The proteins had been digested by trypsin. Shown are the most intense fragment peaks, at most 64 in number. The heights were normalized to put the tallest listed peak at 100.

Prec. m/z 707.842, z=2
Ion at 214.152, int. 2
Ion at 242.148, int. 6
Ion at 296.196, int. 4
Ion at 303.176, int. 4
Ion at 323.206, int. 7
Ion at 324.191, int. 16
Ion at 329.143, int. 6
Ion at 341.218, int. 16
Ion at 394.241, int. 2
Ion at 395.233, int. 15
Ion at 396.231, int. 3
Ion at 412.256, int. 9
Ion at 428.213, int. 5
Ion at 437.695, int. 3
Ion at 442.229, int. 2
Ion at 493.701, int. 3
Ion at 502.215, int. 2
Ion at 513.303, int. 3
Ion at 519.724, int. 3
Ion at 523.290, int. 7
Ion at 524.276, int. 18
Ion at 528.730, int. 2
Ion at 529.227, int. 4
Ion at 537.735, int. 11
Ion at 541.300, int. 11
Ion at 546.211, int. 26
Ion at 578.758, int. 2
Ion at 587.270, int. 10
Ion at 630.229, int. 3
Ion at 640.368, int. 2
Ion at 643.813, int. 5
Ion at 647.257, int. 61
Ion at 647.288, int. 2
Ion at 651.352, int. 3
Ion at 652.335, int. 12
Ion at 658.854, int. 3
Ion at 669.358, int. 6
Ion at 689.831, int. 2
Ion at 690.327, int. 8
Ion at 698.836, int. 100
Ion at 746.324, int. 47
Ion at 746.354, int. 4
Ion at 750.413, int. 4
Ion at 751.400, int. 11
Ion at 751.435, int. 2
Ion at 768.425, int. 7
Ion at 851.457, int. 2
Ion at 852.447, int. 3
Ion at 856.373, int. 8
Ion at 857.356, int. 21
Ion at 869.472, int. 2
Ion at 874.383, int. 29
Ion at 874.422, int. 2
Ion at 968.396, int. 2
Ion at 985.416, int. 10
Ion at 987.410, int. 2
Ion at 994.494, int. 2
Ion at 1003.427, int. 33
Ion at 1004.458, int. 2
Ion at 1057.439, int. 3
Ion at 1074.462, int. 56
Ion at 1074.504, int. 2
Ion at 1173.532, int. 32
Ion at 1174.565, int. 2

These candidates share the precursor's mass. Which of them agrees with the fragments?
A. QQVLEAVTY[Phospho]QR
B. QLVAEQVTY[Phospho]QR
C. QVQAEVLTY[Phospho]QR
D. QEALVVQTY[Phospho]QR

The peptide is QLVAEQVTY[Phospho]QR (B).

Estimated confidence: 99%
Peak annotations:
- b2, 242.148
- y2, 303.176
- b3-H2O, 323.206
- b3-NH3, 324.191
- b3, 341.218
- b4-H2O, 394.241
- b4-NH3, 395.233
- b4, 412.256
- int(VAEQ), 428.213
- y6^2, 437.695
- y7-NH3^2, 493.701
- y7^2, 502.215
- a5, 513.303
- b5-H2O, 523.290
- b5-NH3, 524.276
- y8-H2O^2, 528.730
- y8-NH3^2, 529.227
- y8^2, 537.735
- b5, 541.300
- y3, 546.211
- y9-NH3^2, 578.758
- y9^2, 587.270
- y4-NH3, 630.229
- y10^2, 643.813
- y4, 647.257
- b6-H2O, 651.352
- b6-NH3, 652.335
- parent-H3PO4^2, 658.854
- b6, 669.358
- parent-H2O^2, 698.836
- y5, 746.324
- b7-H2O, 750.413
- b7-NH3, 751.400
- b7, 768.425
- b8-H2O, 851.457
- b8-NH3, 852.447
- y6-H2O, 856.373
- y6-NH3, 857.356
- b8, 869.472
- y6, 874.383
- y7-H2O, 985.416
- y7, 1003.427
- y8-NH3, 1057.439
- y8, 1074.462
- y9, 1173.532